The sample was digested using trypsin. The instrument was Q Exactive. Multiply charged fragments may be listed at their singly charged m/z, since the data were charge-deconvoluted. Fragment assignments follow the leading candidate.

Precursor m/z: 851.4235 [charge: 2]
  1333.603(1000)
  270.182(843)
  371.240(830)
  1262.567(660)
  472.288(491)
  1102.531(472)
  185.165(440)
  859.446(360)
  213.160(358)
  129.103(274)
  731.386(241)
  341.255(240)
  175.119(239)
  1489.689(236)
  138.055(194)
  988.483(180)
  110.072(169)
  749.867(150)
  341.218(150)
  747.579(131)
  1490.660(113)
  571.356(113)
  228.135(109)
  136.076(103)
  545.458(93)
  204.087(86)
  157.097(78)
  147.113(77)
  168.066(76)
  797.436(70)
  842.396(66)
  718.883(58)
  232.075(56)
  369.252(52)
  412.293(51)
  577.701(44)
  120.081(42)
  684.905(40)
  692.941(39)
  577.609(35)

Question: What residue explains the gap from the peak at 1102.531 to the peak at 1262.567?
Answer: The difference is 160.036, which corresponds to cysteine (C) with carbamidomethylation, residue mass 160.031.

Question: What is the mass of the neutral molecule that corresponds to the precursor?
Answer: The value is 1700.832 Da, the product of (m/z − 1.00728) and 2.

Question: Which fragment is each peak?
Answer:
internal GV-CO 129.103
internal GV 157.097
y1 175.119
a2 185.165
b2 213.160
internal GVA 228.135
internal AC(cam) 232.075
b3 270.182
internal LGVA 341.218
a4 341.255
b4 369.252
y3 371.240
y4 472.288
y5 571.356
y6 731.386
y7 859.446
y8 988.483
y9 1102.531
y10 1262.567
y11 1333.603
y13 1489.689

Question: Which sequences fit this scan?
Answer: VLGVAC(cam)NEQC(cam)VTPVR
Certainty: confident, 99%

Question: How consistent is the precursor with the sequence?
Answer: Using the theoretical m/z of 851.4242, one obtains an error of -0.8 ppm.

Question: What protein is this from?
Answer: EF-hand domain-containing protein (Tb11.01.1210, Q383Y5), residues 327 to 341.